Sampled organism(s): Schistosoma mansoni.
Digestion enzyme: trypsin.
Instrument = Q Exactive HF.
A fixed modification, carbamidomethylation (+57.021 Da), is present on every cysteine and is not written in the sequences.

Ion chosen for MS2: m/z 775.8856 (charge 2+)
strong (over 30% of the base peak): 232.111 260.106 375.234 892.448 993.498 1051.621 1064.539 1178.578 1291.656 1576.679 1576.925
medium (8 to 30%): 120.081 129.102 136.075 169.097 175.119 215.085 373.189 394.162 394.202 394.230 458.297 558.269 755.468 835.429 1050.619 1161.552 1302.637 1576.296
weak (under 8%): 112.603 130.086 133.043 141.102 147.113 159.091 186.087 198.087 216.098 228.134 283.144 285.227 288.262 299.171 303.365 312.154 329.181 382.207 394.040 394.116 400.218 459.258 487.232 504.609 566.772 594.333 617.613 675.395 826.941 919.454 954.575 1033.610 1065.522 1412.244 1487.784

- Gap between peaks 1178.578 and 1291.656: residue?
  For a gap of 113.078, the match is leucine or isoleucine (L/I), with residue mass 113.084.

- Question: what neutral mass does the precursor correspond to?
  Take the m/z, subtract 1.00728, multiply what remains by 2, and you get 1549.757 Da.

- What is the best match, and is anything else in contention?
  CVINATGPFTDSIR, probability 99%

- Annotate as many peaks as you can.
  * 120.081 = imm. F
* 133.043 = a1
* 175.119 = y1
* 186.087 = int NA
* 228.134 = int IN
* 232.111 = a2
* 260.106 = b2
* 299.171 = int INA
* 373.189 = b3
* 375.234 = y3
* 487.232 = b4
* 558.269 = b5
* 835.429 = y7
* 892.448 = y8
* 993.498 = y9
* 1064.539 = y10
* 1161.552 = y11-NH3
* 1178.578 = y11
* 1291.656 = y12
Further peaks fit a co-eluting peptide: QSIAVPPTPLSPTLK, charge 2, m/z 774.95; its peaks: y1 147.113, b2 216.098, b3 329.181, b4 400.218, y4 458.297, y7 755.468, y10 1050.619